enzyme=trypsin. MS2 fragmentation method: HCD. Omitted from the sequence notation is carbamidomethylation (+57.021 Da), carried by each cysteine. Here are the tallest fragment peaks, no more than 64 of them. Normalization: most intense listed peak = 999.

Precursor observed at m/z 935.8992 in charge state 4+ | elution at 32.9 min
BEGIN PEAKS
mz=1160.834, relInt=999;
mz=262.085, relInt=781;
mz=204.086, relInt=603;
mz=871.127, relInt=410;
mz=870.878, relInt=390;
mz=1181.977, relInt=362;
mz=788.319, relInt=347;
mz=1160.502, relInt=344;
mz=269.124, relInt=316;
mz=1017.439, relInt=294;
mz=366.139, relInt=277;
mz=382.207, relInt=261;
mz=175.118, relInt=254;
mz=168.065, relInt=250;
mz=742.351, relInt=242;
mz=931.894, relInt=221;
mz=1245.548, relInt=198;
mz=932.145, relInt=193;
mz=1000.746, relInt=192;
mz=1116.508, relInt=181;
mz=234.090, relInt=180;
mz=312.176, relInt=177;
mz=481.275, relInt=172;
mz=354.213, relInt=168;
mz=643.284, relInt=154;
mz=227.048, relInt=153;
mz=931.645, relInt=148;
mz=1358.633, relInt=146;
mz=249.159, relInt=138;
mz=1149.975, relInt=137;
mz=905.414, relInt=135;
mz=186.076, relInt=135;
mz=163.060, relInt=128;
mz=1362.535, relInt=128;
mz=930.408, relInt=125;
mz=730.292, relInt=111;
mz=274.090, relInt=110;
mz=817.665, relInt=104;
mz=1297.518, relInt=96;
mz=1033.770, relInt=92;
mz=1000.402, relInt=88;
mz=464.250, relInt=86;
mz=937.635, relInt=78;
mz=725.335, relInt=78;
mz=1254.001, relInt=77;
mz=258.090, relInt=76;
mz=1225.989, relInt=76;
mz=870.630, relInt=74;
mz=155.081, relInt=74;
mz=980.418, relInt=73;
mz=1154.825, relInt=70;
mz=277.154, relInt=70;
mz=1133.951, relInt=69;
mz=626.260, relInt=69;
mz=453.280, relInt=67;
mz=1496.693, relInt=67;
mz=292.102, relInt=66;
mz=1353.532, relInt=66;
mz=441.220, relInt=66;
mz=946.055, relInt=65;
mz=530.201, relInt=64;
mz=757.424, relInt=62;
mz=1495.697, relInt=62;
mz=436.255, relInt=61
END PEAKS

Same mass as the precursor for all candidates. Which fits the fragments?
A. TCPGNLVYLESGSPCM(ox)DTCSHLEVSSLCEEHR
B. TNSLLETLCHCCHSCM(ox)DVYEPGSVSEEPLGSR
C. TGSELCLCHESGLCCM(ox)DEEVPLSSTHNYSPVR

A, which is TCPGNLVYLESGSPCM(ox)DTCSHLEVSSLCEEHR. Matched b and y ions by option: 22 for A, 2 for B and 2 for C.

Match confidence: secure, 99%
Fragment matches: int. PG 155.081, y1 175.118, a2 234.090, int. YL-CO 249.159, int. CP 258.090, b2 262.085, int. PGN 269.124, int. YL 277.154, y2 312.176, int. PGNL 382.207, y3 441.220, int. PGNLV 481.275, b5 530.201, b6-NH3 626.260, b6 643.284, y5 730.292, b7 742.351, y19+++ 788.319, y30++++ 870.630, b8 905.414, y7 930.408, precursor-NH3++++ 931.645, precursor-NH3++++ isotope 931.894, precursor-NH3++++ 2nd isotope 932.145, y24+++ 946.055, y25+++ 1000.402, y25+++ isotope 1000.746, y8 1017.439, y9 1116.508, y19-CH4SO++ 1149.975, y30+++ 1160.502, y30+++ isotope 1160.834, y19++ 1181.977, y10 1245.548, y21++ 1254.001, y22++ 1297.518, y23-NH3++ 1353.532, y11 1358.633, y12 1495.697, y12 isotope 1496.693